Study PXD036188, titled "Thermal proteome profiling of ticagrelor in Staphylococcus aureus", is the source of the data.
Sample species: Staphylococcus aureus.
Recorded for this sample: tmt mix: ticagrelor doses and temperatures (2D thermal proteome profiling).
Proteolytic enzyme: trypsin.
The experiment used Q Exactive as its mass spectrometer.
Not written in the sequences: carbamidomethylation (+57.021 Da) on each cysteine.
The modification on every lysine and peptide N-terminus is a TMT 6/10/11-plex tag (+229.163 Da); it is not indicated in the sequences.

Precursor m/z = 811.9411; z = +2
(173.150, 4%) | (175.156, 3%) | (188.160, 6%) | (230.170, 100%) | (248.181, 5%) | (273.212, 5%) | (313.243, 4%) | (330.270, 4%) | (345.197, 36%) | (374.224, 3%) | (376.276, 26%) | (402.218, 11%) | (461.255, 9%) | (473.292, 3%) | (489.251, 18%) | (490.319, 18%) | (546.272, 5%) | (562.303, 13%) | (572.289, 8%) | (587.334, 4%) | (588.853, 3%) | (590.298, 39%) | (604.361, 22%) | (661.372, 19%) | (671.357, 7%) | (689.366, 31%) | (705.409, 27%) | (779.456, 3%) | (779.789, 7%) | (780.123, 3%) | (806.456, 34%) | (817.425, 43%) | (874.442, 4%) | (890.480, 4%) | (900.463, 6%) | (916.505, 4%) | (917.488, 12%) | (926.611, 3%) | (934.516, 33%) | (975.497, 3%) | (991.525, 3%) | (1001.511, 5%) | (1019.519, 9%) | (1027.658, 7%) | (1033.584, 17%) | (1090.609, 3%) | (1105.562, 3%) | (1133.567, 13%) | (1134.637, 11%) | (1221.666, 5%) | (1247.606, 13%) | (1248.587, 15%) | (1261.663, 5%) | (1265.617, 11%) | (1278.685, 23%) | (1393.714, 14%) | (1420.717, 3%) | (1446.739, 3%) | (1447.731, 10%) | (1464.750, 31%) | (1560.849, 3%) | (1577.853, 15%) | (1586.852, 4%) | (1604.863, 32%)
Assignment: DGSTVQTTNNK
ID confidence: very strong
Not ruled out: n/a
Modified residues: only the fixed ones | Chemical formula: C61[13C]8H117N17[15N]2O25 | Intensity explained: 74% | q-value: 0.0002 | Residues whose order the peaks leave open: none
Fragment assignments: 230.170 -> tag ion, 345.197 -> b1, 374.224 -> a2, 376.276 -> y1, 402.218 -> b2, 461.255 -> a3, 473.292 -> y2-NH3, 489.251 -> b3, 490.319 -> y2, 562.303 -> a4, 572.289 -> b4-H2O, 587.334 -> y3-NH3, 590.298 -> b4, 604.361 -> y3, 661.372 -> a5, 671.357 -> b5-H2O, 689.366 -> b5, 705.409 -> y4, 806.456 -> y5, 817.425 -> b6, 900.463 -> b7-H2O, 916.505 -> y6-H2O, 917.488 -> y6-NH3, 934.516 -> y6, 991.525 -> a8, 1001.511 -> b8-H2O, 1019.519 -> b8, 1033.584 -> y7, 1105.562 -> a9, 1133.567 -> b9, 1134.637 -> y8, 1221.666 -> y9, 1247.606 -> b10, 1261.663 -> y10-NH3, 1278.685 -> y10